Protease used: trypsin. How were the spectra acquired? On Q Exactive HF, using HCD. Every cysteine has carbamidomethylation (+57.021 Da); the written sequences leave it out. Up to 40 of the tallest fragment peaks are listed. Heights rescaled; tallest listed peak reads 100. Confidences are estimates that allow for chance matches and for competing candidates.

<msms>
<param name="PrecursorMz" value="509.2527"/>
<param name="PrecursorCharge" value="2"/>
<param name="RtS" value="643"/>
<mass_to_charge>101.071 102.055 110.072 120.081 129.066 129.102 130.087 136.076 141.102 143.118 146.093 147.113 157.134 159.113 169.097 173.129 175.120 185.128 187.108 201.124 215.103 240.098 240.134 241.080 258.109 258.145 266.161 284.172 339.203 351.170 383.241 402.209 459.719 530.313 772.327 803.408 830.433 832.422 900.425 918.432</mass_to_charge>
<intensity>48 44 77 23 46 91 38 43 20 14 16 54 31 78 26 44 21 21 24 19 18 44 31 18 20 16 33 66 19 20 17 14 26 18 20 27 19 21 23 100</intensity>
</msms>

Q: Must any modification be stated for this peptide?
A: Yes, record deamidation on N2.

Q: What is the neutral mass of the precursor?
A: Result 1016.491 Da; calc: (m/z − 1.00728) × 2.

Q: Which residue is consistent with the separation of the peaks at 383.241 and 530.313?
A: Peak-to-peak difference 147.072; matches phenylalanine (F), residue mass 147.068.

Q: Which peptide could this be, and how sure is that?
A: VN(+0.98)GSEFVHK (confident, 99%)

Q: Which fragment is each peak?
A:
- 102.055: imm(E)
- 110.072: imm(H)
- 120.081: imm(F)
- 129.102: y1-H2O
- 130.087: y1-NH3
- 147.113: y1
- 187.108: a2
- 215.103: b2
- 266.161: y2-H2O
- 284.172: y2
- 383.241: y3
- 402.209: y7++
- 459.719: y8++
- 530.313: y4
- 803.408: y7
- 900.425: y8-H2O
- 918.432: y8

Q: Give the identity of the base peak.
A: The peak at m/z 918.432 is the ion y8, which here means the last 8 residues (NGSEFVHK), charge 1+.

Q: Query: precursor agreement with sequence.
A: Using the theoretical m/z of 509.2536, one obtains an error of -1.8 ppm.

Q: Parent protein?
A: 26S proteasome regulatory subunit 6B homolog (RPT3, P33298), residues 237 to 245.